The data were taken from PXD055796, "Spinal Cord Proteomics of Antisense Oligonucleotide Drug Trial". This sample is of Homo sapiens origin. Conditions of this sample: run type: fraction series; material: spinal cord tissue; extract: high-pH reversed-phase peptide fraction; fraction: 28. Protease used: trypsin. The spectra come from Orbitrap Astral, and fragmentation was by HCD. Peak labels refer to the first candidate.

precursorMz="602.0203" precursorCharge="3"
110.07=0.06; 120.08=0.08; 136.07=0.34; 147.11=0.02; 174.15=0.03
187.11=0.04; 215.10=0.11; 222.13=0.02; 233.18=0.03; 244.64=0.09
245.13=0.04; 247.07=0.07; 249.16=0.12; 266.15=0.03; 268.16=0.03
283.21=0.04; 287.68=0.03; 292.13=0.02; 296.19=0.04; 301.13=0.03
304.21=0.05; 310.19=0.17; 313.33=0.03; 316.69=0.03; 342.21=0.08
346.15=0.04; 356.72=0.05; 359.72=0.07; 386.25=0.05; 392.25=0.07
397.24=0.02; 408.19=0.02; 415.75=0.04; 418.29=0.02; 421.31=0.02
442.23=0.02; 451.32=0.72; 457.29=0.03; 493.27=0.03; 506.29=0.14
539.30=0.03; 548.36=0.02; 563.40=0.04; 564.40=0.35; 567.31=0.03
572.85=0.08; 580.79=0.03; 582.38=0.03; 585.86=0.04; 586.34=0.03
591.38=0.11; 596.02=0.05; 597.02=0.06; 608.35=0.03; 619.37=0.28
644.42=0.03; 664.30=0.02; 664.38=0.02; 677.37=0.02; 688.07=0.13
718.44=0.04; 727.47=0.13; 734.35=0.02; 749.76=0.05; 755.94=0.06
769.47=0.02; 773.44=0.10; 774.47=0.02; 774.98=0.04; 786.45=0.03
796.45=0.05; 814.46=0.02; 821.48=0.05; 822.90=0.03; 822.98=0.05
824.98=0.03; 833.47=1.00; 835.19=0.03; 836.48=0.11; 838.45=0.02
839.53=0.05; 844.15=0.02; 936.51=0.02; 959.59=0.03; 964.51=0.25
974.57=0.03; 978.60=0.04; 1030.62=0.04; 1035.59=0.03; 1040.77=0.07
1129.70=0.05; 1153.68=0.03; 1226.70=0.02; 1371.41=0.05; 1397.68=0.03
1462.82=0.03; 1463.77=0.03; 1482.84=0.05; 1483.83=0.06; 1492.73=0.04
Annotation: 451.32 y1 | 564.40 y2 | 727.47 y3 | 392.25 b1 | 506.29 b2 | 619.37 b3 | 718.44 b4 | 833.47 b5 | 964.51 b6 | 591.38 a3 | 936.51 a6 | 596.02 prec-18^3 | 187.11 internal VD-28 | 215.10 internal VD | 247.07 internal DM | 408.19 internal MLY | 442.23 internal NIVD | 136.07 imm. Y
Call: (+304.21)-SNIVDMLYLK(+304.21), probability 99%
Modifications: a TMTpro tag on the N-terminus and a TMTpro tag on K10
Elemental formula: C70[13C]14H140N14[15N]4O22S
Calculated mass: 1803.0461 Da
Explained intensity: 52%
Backbone bonds with an ion: 9 of 9
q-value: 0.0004
From protein: Metal transporter CNNM3 (CNNM3, Q8NE01)
Protein's organism: Homo sapiens